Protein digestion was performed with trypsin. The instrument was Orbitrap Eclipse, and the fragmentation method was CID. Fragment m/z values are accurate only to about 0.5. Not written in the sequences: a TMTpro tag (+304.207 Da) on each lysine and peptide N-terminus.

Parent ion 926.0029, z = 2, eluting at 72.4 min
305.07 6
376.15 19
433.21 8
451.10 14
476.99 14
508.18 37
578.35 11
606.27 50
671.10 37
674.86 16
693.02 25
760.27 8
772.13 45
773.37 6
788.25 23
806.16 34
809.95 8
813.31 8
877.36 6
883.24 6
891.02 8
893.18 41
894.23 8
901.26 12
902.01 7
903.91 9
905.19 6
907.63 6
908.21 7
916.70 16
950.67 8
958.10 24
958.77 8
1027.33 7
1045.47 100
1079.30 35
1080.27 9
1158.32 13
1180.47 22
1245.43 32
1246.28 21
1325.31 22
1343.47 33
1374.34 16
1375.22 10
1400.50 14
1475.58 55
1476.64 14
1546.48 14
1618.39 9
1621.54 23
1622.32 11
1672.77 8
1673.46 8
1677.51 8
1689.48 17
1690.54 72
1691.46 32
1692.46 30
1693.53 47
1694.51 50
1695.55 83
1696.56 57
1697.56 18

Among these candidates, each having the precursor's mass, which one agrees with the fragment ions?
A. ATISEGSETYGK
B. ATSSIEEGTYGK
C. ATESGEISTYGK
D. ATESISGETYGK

ATESISGETYGK, option D.

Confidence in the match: confident, 99%
Annotation: 376.15 -> b1, 433.21 -> y1-H2O, 451.10 -> y1, 476.99 -> b2, 508.18 -> y2, 578.35 -> a3, 606.27 -> b3, 671.10 -> y3, 693.02 -> b4, 772.13 -> y4, 788.25 -> b5-H2O, 806.16 -> b5, 883.24 -> y5-H2O, 893.18 -> b6, 894.23 -> b6 13C, 901.26 -> y5, 916.70 -> p-H2O^2, 958.10 -> y6, 1027.33 -> y7-H2O, 1045.47 -> y7, 1079.30 -> b8, 1080.27 -> b8 13C, 1158.32 -> y8, 1180.47 -> b9, 1245.43 -> y9, 1246.28 -> y9 13C, 1325.31 -> b10-H2O, 1343.47 -> b10, 1374.34 -> y10, 1375.22 -> y10 13C, 1400.50 -> b11, 1475.58 -> y11, 1476.64 -> y11 13C